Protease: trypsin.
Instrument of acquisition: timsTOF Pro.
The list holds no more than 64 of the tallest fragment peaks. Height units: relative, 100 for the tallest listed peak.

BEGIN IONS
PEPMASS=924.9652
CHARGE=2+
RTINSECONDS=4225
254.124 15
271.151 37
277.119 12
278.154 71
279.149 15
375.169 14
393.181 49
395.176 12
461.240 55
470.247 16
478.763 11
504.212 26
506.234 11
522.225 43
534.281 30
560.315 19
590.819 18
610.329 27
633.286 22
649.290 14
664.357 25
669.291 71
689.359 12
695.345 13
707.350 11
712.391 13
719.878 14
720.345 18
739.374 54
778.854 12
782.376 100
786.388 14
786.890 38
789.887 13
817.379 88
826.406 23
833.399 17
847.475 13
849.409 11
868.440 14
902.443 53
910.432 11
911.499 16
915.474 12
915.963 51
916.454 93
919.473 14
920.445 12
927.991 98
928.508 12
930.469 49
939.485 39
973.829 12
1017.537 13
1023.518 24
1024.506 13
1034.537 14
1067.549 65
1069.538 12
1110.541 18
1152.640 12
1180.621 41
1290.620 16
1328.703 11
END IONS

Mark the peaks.
* 278.154 = y2
* 393.181 = y3
* 522.225 = y4
* 669.291 = y5
* 782.376 = y6
* 910.432 = y7
* 1023.518 = y8
* 1110.541 = y9
* 789.887 = y13(2+)
* 271.151 = b2
* 610.329 = b5
* 739.374 = b6
* 826.406 = b7
* 939.485 = b8
* 470.247 = b8(2+)
* 1067.549 = b9
* 534.281 = b9(2+)
* 1180.621 = b10
* 590.819 = b10(2+)
* 664.357 = b11(2+)
* 786.388 = b13(2+)
* 375.169 = y3-H2O
* 504.212 = y4-H2O
* 254.124 = b2-NH3
* 461.240 = b8-H2O(2+)
* 719.878 = b12-H2O(2+)
* 911.499 = a8
* 1152.640 = a10
* 915.963 = precursor-H2O(2+)
* 916.454 = precursor-NH3(2+)
* 277.119 = internal FE

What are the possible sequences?
NRPIEESLQLFEDMK, 0.99

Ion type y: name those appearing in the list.
y2, y3, y4, y5, y6, y7, y8, y9 and y13.

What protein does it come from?
glutamine--tRNA ligase (XAT740_LOCUS16948, A0A814M9M8, Adineta ricciae), residues 385 to 399 (shared; other genes: 10).

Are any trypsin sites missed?
No, none.